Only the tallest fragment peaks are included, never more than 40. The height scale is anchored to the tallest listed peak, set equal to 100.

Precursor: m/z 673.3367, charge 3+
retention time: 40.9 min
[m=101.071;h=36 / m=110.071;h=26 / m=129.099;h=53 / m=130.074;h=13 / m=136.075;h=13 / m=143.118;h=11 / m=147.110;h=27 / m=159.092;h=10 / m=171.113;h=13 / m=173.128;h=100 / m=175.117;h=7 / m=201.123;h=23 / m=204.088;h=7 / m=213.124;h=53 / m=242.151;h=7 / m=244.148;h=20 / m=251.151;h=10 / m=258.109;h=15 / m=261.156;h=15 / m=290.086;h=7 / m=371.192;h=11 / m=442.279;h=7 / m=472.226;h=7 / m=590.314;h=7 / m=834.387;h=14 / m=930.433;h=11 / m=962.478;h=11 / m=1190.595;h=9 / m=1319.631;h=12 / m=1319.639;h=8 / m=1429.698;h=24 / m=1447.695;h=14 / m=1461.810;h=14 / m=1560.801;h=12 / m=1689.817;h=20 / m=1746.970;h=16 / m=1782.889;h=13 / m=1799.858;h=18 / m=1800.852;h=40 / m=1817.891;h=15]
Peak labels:
- 147.110: y(1)
- 261.156: y(2)
- 590.314: y(5)
- 834.387: y(7)
- 962.478: y(8)
- 1190.595: y(10)
- 1319.631: y(11)
- 1447.695: y(12)
- 1560.801: y(13)
- 1689.817: y(14)
- 1817.891: y(15)
- 201.123: b(2)
- 1429.698: y(12)-H2O
- 1799.858: y(15)-H2O
- 1800.852: y(15)-NH3
- 173.128: a(2)
- 242.151: int. LQ
- 258.109: int. QE
- 371.192: int. LQE
- 101.071: imm. Q
Putative peptide: SLQEIQELDKEDESLNK - 0.99
Formula: C84H140N22O35; Theoretical neutral mass: 2016.9851 Da; Precursor error: +1.5 ppm; Backbone bonds with an ion: 11 of 16; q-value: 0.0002

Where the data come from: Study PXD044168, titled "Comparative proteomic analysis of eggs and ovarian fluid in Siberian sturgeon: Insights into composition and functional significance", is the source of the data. Biological source: Acipenser baerii. The protein sample was treated with trypsin for digestion. Data acquired on Orbitrap Exploris 480.